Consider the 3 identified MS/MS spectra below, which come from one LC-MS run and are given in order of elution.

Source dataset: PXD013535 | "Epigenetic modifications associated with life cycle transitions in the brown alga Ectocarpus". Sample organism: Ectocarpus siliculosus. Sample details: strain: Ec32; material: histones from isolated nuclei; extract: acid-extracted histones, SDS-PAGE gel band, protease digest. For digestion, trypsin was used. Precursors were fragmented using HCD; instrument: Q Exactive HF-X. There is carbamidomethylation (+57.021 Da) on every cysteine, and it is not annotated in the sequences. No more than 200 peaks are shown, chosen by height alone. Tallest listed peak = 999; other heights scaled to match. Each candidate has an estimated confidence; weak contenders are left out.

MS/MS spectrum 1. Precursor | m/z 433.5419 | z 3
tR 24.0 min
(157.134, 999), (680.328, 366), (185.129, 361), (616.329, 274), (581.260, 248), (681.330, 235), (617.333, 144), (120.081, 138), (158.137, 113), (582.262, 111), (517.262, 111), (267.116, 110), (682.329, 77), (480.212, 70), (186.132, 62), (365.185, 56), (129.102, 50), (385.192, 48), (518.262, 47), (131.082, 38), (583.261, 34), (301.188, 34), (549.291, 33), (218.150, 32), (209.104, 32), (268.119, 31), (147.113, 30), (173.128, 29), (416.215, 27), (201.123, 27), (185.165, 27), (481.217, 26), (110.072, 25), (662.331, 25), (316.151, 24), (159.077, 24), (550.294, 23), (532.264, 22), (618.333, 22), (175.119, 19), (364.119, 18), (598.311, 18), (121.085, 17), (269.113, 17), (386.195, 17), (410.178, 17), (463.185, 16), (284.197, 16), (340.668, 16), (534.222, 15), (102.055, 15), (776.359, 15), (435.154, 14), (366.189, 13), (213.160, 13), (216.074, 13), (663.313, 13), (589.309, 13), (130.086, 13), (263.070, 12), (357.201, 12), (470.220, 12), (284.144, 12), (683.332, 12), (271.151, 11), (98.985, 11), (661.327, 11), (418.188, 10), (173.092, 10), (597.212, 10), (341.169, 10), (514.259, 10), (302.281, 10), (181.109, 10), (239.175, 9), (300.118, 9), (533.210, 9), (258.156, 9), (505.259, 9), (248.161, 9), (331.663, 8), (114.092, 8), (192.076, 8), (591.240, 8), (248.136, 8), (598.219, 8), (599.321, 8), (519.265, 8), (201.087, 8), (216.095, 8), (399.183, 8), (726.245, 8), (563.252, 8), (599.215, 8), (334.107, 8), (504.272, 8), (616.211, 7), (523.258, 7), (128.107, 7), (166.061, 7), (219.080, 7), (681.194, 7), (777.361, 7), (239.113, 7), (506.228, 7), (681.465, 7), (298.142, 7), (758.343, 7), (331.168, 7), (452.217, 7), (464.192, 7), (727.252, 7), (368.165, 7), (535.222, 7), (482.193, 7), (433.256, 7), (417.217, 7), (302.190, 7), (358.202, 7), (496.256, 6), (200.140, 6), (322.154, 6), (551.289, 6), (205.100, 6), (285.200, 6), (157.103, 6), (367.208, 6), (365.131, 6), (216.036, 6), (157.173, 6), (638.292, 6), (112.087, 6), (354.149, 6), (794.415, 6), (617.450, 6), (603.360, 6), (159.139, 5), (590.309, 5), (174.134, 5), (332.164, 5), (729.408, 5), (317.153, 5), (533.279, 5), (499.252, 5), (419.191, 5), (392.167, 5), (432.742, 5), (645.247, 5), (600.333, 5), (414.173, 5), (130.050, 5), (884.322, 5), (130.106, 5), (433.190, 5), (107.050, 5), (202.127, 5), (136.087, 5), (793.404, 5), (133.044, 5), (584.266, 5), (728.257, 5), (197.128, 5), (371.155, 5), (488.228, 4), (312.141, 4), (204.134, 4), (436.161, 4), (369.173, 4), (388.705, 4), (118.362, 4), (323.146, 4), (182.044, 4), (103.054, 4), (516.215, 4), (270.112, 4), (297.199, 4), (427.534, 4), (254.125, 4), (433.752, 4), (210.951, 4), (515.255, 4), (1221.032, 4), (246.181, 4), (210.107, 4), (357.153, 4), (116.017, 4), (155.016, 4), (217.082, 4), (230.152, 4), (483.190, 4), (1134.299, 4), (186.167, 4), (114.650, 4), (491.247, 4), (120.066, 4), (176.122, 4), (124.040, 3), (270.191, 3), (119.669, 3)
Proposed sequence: AHGGSLDFEHTK [90%]
Species: Ectocarpus siliculosus
Peak annotations: imm. F = 120.081, y1-H2O = 129.102, b2 = 209.104, y1 = 147.113, imm. H = 110.072, imm. F iso1 = 121.085, b5 = 410.178, imm. E = 102.055, y6 = 776.359, y1-NH3 = 130.086, y5 = 661.327, y4 = 514.259, a2 = 181.109, y2 = 248.161, b6 = 523.258, y6 iso1 = 777.361, y6-H2O = 758.343, y5 2+ = 331.168, y4-H2O = 496.256, y3-H2O = 367.208, b7 = 638.292, b5-H2O = 392.167, y1-H2O iso1 = 130.106, b4 = 323.146, b2 iso1 = 210.107, y2-H2O = 230.152
Further peaks fit a co-eluting peptide: AIVTDM[Oxidation]AK (2+), giving b2 = 185.129, y2 = 218.150, b3 = 284.197, y3 = 365.185, y4 = 480.212, y5 = 581.260, y6 = 680.328

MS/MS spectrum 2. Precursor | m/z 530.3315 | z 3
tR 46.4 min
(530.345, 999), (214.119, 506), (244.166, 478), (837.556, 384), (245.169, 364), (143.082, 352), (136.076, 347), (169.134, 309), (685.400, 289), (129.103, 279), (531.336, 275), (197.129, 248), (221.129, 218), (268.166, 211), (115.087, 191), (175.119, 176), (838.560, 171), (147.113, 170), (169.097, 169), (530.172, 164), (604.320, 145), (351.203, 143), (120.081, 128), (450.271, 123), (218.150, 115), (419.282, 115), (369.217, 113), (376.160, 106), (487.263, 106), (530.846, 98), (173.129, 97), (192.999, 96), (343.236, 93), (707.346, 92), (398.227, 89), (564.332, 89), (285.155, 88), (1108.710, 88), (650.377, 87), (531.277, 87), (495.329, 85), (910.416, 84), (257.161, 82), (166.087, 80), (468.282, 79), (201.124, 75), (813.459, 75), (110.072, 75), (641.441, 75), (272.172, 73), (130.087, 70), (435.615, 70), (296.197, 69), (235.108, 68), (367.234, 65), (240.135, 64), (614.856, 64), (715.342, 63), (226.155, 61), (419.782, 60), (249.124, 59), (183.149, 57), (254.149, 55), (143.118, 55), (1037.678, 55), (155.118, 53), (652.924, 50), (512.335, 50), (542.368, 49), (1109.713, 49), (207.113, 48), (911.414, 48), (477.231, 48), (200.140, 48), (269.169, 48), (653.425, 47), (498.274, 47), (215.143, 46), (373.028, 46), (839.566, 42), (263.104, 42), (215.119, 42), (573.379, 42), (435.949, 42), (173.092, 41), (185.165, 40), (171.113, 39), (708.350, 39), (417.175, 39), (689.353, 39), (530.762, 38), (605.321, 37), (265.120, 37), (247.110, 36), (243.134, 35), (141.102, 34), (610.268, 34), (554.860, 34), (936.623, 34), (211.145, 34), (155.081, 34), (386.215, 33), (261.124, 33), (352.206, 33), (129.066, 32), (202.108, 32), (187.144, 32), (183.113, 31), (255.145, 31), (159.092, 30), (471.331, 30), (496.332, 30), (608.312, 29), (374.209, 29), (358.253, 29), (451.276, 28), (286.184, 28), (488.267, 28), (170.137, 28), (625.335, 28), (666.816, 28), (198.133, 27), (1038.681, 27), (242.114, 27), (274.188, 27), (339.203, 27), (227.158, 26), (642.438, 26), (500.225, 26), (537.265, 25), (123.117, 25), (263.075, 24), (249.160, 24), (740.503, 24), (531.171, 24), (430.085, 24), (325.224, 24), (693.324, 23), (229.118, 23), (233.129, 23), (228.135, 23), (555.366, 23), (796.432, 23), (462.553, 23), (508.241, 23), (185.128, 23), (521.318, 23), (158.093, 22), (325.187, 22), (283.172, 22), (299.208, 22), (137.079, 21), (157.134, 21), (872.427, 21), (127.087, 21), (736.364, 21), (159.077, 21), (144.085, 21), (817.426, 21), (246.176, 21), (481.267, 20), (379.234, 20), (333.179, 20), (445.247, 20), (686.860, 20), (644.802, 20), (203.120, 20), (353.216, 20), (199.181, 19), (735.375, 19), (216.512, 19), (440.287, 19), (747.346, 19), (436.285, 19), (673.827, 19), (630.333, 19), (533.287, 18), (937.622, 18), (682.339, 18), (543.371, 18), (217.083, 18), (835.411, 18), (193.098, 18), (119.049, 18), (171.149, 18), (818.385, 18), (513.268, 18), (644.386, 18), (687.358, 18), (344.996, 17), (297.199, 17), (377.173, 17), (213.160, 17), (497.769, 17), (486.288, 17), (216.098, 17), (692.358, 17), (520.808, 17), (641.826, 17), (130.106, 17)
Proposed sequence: AAAAPVATVPVVAKPVK [95%]
Species: Ectocarpus siliculosus
Peak annotations: b3 = 214.119, y8 = 837.556, b2 = 143.082, y1-H2O = 129.103, APV internal = 268.166, a2 = 115.087, y8 iso1 = 838.560, y1 = 147.113, y8 2+ = 419.282, y3 = 343.236, b4 = 285.155, y11 = 1108.710, PVVAK internal = 495.329, a4 = 257.161, PVATV internal = 468.282, y6 = 641.441, y1-NH3 = 130.087, VPV internal = 296.197, PVVA internal = 367.234, AAP internal = 240.135, y8 2+ iso1 = 419.782, y10 = 1037.678, y13 2+ = 652.924, y5 = 542.368, y11 iso1 = 1109.713, APV internal iso1 = 269.169, y13 2+ iso1 = 653.425, y8 iso2 = 839.566, y11 2+ = 554.860, y9 = 936.623, y4 = 471.331, PVVAK internal iso1 = 496.332, y10 iso1 = 1038.681, AAPV internal = 339.203, y6 iso1 = 642.438, y7 = 740.503, y3-H2O = 325.224, y11 2+ iso1 = 555.366, VAK internal = 299.208, b2 iso1 = 144.085, y9 iso1 = 937.622, y5 iso1 = 543.371, VPV internal iso1 = 297.199, y1-H2O iso1 = 130.106

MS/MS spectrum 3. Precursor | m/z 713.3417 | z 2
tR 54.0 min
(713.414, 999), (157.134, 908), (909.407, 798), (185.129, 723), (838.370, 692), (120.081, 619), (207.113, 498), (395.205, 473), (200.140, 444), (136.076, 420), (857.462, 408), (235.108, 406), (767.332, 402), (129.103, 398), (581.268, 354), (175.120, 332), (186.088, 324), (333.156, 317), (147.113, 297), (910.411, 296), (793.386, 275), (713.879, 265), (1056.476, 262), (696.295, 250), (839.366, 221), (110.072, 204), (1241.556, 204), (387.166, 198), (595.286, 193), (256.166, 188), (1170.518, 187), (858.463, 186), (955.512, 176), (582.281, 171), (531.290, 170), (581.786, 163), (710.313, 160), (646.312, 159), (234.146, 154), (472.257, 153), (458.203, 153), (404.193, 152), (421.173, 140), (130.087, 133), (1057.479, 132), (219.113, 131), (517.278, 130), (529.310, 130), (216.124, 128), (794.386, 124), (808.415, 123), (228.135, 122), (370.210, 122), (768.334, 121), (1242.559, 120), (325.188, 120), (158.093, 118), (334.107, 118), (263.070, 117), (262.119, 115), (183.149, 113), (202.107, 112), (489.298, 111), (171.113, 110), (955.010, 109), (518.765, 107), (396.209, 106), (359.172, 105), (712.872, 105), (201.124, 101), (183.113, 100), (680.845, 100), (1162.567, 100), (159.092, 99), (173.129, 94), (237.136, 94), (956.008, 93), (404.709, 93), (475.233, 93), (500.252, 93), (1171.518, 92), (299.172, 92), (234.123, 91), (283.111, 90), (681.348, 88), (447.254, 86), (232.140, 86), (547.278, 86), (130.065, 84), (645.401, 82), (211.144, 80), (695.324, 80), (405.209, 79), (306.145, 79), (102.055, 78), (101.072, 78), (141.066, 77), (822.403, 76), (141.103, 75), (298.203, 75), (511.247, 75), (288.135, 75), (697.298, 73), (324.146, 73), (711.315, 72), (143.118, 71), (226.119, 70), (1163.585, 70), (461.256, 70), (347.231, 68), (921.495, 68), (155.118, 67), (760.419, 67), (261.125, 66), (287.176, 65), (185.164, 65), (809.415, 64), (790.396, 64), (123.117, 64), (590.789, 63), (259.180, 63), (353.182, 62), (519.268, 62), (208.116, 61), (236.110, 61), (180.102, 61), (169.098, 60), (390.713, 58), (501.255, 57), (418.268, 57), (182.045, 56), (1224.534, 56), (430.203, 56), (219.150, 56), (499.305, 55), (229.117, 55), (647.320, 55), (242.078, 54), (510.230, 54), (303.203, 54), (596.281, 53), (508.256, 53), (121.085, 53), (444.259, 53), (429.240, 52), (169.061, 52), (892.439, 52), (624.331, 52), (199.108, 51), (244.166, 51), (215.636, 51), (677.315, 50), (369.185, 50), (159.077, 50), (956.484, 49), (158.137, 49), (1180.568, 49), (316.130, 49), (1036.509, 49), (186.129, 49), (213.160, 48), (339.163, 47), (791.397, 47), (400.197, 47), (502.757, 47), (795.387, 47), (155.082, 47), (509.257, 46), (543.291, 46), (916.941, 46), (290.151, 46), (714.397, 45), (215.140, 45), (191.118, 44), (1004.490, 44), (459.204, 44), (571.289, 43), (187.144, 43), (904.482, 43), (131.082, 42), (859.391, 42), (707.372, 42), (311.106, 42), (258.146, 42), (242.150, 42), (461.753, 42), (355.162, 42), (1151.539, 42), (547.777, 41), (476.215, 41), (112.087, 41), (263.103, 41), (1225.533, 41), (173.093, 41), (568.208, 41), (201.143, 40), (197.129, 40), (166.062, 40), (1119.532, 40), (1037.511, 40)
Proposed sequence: AIANFAAADADYGR [99%]
Species: Ectocarpus siliculosus
Peak annotations: a2 = 157.134, y9 = 909.407, b2 = 185.129, y8 = 838.370, imm. F = 120.081, y3 = 395.205, imm. Y = 136.076, y7 = 767.332, y5 = 581.268, y1 = 175.120, AN internal = 186.088, ANF internal = 333.156, y9 iso1 = 910.411, y10 = 1056.476, y6 = 696.295, y8 iso1 = 839.366, y12 = 1241.556, b3 = 256.166, y11 = 1170.518, ANFA internal = 404.193, y10 iso1 = 1057.479, FA internal = 219.113, b5 = 517.278, b4 = 370.210, y7 iso1 = 768.334, y12 iso1 = 1242.559, y1-NH3 = 158.093, NF internal = 262.119, y3 iso1 = 396.209, b5-NH3 = 500.252, y11 iso1 = 1171.518, IAN internal = 299.172, NF-CO internal = 234.123, y2 = 232.140, y6 iso1 = 697.298, b4-NH3 = 353.182, b5-NH3 iso1 = 501.255, y12-NH3 = 1224.534, y4 = 510.230, imm. F iso1 = 121.085, a2 iso1 = 158.137, FAA internal = 290.151, FA-CO internal = 191.118, b6-NH3 = 571.289, imm. R-NH3 = 112.087, y12-NH3 iso1 = 1225.533